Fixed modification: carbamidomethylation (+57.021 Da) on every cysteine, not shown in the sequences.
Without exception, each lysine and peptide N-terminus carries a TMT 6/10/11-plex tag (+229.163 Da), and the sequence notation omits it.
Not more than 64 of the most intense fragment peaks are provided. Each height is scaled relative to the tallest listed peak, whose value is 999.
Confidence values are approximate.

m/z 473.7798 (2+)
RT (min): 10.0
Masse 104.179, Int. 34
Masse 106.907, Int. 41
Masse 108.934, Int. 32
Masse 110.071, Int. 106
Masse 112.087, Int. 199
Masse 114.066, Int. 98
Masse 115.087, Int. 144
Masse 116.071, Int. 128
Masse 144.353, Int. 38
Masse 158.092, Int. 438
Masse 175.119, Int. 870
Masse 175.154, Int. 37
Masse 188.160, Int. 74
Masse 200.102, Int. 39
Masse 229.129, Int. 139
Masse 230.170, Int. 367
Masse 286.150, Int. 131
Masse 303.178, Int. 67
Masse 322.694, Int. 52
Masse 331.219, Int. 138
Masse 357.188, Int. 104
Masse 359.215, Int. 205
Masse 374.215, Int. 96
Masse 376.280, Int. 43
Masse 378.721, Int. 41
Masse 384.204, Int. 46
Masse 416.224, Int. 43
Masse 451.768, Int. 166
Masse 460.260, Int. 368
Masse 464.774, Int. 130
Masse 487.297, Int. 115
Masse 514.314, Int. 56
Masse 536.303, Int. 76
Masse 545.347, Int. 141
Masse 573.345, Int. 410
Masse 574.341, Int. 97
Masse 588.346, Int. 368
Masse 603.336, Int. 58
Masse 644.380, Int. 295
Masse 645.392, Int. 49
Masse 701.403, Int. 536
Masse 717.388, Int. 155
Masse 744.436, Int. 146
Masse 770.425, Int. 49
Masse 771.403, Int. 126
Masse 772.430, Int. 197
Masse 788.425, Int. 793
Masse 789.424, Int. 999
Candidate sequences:
1) ETIAGAR, 99%
Matched intensity: 57%
Backbone bonds with an ion: 6 of 6
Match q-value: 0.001
Species: Gallus gallus
Neutral mass: 945.545 Da
Ions assigned: 112.087: immonium R-NH3, 158.092: y1-NH3, 175.119: y1, 200.102: int. AGA, 229.129: y2-NH3, 230.170: tag ion, 286.150: y3-NH3, 303.178: y3, 331.219: a1, 357.188: y4-NH3, 359.215: b1, 374.215: y4, 460.260: b2, 464.774: precursor-H2O^2, 487.297: y5, 545.347: a3, 573.345: b3, 588.346: y6, 644.380: b4, 701.403: b5

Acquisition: Origin (species): Gallus gallus. Enzymatic digestion was performed using trypsin. Acquisition: HCD on Q Exactive Plus.